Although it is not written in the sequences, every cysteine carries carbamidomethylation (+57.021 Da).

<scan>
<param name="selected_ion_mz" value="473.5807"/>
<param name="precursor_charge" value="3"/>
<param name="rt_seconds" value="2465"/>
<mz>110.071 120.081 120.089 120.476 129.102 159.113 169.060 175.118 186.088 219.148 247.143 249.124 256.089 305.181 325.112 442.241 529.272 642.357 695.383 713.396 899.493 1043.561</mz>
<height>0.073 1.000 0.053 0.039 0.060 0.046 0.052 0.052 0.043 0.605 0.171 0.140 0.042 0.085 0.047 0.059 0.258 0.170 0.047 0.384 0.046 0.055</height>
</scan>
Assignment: VFEGSSVAISHTGK
Reliability: 0.99
Competing matches: none in contention
PTMs: none; Error: +0.1 ppm; Share of listed intensity explained: 84%; Bond coverage: 7 of 13; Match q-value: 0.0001; Measured neutral mass: 1417.720 Da; Residues whose order the peaks leave open: V1-F2, E3-S5, S6-V7, T12-K14
Ions assigned:
ion	m/z
y3	305.181
y4	442.241
y5	529.272
y6	642.357
y7	713.396
y9	899.493
b2	247.143
y1-H2O	129.102
y7-H2O	695.383
a2	219.148
immonium H	110.071
immonium F	120.081

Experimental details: Sample organism: Microbacterium sp. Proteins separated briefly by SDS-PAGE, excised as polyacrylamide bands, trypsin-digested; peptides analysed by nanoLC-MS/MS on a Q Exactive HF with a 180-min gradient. Digestion protease: trypsin. For these measurements the instrument was Q Exactive HF.